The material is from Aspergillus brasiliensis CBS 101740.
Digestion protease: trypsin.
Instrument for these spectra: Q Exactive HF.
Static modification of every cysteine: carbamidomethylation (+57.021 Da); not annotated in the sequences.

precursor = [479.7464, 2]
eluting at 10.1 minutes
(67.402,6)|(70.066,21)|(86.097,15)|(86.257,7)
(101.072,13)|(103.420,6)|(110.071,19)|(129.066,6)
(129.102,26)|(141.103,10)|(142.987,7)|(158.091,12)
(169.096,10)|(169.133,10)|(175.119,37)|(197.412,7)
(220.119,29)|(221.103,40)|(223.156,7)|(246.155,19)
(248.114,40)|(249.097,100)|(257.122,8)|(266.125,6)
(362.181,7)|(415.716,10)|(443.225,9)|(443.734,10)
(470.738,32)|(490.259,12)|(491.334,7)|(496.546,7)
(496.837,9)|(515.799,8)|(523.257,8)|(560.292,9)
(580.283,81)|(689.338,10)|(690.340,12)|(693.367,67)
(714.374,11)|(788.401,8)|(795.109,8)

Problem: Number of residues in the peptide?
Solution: 8 amino acid residues.

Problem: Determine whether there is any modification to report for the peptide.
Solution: No modification to report.

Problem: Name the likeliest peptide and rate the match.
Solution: QHIGNFSR (prob. 0.99)

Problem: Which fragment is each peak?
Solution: [(86.097, "imm(L/I)"), (101.072, "a_1"), (110.071, "imm(H)"), (158.091, "y_1-NH3"), (175.119, "y_1"), (248.114, "b_2-H2O"), (249.097, "b_2-NH3"), (266.125, "b_2"), (362.181, "b_3-NH3"), (415.716, "y_7++"), (470.738, "precursor-H2O++"), (523.257, "y_4"), (580.283, "y_5"), (693.367, "y_6")]

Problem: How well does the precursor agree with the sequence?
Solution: +0.2 ppm, based on a calculated m/z of 479.7463.

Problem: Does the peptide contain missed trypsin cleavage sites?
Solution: No, none.

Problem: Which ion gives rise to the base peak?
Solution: m/z 249.097 is labelled b_2-NH3, which refers to the first 2 residues (QH), charge 1+ after loss of ammonia.

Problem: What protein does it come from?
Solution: Aconitate hydratase, mitochondrial (ASPBRDRAFT_40905, A0A1L9UNG2), residues 294 to 301.